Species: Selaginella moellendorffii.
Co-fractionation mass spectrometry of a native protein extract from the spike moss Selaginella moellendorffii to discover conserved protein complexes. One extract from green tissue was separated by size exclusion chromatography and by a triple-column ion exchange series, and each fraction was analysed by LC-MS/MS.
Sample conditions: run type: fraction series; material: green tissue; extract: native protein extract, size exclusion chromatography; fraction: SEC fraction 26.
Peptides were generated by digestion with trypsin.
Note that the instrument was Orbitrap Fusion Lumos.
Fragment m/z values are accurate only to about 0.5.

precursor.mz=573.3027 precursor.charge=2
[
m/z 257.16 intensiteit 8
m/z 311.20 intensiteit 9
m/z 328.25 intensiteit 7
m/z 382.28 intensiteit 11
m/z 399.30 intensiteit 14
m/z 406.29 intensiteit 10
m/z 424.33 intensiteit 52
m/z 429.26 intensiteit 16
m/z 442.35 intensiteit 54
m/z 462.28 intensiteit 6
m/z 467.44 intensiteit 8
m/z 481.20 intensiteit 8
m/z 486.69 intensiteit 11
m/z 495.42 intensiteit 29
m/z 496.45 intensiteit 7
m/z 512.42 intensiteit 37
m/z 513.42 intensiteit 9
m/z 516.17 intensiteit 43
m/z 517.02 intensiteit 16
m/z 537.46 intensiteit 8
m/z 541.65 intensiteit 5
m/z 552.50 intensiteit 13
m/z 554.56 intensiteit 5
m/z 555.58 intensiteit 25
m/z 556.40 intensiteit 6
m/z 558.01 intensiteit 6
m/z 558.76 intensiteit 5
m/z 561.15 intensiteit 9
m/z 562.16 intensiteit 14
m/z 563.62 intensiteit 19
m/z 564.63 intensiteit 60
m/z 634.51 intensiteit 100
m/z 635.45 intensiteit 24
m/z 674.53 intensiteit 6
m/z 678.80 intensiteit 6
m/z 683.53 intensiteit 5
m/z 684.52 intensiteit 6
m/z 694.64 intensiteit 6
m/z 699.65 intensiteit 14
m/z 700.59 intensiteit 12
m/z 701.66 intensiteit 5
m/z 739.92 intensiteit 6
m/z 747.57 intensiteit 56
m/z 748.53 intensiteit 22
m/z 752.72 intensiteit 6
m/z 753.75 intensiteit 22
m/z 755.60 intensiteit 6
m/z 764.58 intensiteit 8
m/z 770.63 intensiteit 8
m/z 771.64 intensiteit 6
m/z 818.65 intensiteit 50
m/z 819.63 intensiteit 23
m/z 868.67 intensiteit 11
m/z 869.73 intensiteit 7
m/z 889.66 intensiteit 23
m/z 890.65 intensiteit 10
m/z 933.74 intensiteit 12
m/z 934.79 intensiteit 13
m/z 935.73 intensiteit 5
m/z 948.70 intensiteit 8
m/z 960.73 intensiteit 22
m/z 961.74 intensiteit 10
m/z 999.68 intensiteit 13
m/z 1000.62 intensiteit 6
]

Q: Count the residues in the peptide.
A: The peptide is 12 residues long.

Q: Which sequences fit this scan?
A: ANAAALGDALMK (confidence 0.99)

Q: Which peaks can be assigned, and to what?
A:
  257.16 b3
  311.20 b4-NH3
  328.25 b4
  382.28 b5-NH3
  399.30 b5
  495.42 b6-NH3
  496.45 b6-NH3 isotope
  512.42 b6
  513.42 b6 isotope
  552.50 b7-NH3
  564.63 precursor-H2O++
  634.51 y6
  635.45 y6 isotope
  684.52 b8
  747.57 y7
  748.53 y7 isotope
  755.60 b9
  818.65 y8
  819.63 y8 isotope
  868.67 b10
  869.73 b10 isotope
  889.66 y9
  890.65 y9 isotope
  960.73 y10
  961.74 y10 isotope
  999.68 b11
  1000.62 b11 isotope

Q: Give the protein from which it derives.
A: Serine hydroxymethyltransferase (SELMODRAFT_270660, D8RA85), residues 320 to 331 (shared; other genes: 1).